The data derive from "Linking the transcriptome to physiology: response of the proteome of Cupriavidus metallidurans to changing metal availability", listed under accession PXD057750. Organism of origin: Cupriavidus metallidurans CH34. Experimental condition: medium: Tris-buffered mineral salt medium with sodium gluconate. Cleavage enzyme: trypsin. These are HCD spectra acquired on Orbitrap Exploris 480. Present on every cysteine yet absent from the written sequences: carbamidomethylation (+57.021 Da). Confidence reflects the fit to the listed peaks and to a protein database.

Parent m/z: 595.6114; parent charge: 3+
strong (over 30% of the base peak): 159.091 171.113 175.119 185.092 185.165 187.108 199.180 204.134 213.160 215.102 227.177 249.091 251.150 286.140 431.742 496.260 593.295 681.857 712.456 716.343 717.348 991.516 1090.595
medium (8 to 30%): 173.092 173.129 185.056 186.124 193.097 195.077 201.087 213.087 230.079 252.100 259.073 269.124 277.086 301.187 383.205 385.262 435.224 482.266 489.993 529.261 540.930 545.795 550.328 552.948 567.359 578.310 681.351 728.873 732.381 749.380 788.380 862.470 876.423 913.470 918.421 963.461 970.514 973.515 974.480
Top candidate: M[+15.9949]EM[+15.9949]GDVVELRPYEGK (confident, 99%)
Modified residues: oxidation on M1 and oxidation on M3; Molecular formula: C75H121N19O27S2; Precursor mass error: +0.2 ppm; Explained intensity: 37%; Backbone bonds with an ion: 8 of 14; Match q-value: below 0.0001; Protein's organism: Cupriavidus metallidurans; Stretches of unproven order: M1-E2, G4-V6, P11-E13, G14-K15
Fragment matches: y2-H2O (186.124), y2-NH3 (187.108), y2 (204.134), b2-CH4SO (213.087), a2 (249.091), b2-H2O (259.073), b2 (277.086), y7++ (431.742), y8++ (496.260), y9++ (545.795), y5 (593.295), y12++ (681.351), y12++ iso1 (681.857), y6-NH3 (732.381), y6 (749.380), y7 (862.470), y8-H2O (973.515), y8-NH3 (974.480), y8 (991.516), y9 (1090.595)